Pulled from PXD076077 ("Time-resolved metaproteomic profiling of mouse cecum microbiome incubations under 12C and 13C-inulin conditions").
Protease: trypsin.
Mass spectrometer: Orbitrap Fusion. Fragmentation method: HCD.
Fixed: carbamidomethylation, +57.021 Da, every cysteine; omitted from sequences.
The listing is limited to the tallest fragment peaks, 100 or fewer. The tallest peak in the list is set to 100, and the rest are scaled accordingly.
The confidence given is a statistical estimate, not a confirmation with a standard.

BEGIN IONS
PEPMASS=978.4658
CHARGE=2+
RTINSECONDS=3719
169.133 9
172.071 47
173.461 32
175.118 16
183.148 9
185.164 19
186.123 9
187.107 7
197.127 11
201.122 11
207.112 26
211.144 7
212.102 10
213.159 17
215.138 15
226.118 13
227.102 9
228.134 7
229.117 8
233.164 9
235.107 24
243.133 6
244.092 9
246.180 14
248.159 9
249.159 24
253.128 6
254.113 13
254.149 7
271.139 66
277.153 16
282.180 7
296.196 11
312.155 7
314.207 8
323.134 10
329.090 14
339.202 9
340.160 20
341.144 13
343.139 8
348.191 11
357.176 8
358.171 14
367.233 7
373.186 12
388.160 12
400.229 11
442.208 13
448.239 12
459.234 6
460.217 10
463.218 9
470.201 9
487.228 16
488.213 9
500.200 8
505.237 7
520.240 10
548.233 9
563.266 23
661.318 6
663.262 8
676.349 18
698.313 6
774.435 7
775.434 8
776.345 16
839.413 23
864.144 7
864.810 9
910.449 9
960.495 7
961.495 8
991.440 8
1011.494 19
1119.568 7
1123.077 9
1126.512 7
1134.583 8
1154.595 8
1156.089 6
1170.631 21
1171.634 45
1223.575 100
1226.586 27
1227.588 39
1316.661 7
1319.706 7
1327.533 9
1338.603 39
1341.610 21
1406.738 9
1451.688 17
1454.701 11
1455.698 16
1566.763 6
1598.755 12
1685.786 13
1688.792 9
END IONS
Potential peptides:
* NGVSFIDPDTAYIDSDVK | high, 99%
Modifications: none
Elemental formula: C86H130N20O32
Calculated monoisotopic mass: 1954.9160 Da
Mass error: +0.5 ppm
Matched intensity: 39%
Cleavages seen: 14 of 17
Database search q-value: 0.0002
What each peak is: 172.071: b2; 246.180: y2; 253.128: b3-18; 254.113: b3-17; 271.139: b3; 340.160: b4-18; 341.144: b4-17; 348.191: int(SFI); 358.171: b4; 448.239: y4; 463.218: int(SFID); 487.228: b5-18; 488.213: b5-17; 505.237: b5; 548.233: int(PDTAY); 563.266: y5; 661.318: int(PDTAYI); 676.349: y6; 839.413: y7; 910.449: y8; 1011.494: y9; 1126.512: y10; 1223.575: y11; 1338.603: y12; 1451.688: y13; 1598.755: y14; 1685.786: y15